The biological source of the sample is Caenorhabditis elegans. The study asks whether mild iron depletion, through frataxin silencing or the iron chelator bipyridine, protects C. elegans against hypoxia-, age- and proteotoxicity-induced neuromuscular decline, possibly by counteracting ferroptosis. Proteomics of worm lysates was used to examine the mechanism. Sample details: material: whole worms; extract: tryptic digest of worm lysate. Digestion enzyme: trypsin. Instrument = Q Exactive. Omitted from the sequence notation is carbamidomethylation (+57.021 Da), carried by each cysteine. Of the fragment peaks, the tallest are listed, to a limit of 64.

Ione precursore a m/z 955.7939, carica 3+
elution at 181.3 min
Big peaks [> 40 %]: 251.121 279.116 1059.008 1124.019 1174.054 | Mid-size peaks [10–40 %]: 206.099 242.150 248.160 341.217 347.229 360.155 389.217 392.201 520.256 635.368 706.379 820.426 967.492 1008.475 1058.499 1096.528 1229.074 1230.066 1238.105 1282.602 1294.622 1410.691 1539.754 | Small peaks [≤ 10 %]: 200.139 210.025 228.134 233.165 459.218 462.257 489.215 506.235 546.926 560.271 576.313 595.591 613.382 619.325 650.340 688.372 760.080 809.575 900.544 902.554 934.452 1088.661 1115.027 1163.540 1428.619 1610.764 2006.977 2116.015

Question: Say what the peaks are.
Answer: 248.160 -> y2; 347.229 -> y3; 462.257 -> y4; 706.379 -> y6; 820.426 -> y7; 967.492 -> y8; 1096.528 -> y9; 1282.602 -> y10; 1410.691 -> y11; 1539.754 -> y12; 1610.764 -> y13; 934.452 -> y15(2+); 2116.015 -> y17; 1058.499 -> y17(2+); 1124.019 -> y18(2+); 279.116 -> b2; 392.201 -> b3; 520.256 -> b4; 619.325 -> b5; 688.372 -> y6-18; 1115.027 -> y18-18(2+); 1229.074 -> y20-17(2+); 251.121 -> a2; 200.139 -> internal-QV-28; 228.134 -> internal-QV; 242.150 -> internal-IQ; 341.217 -> internal-IQV; 360.155 -> internal-PFD; 389.217 -> internal-FIQ; 560.271 -> internal-PFDVT; 1059.008 -> y17(2+) M+1

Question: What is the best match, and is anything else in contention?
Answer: MFIQVMTFEQAEKWEFNPFDVTK [0.99]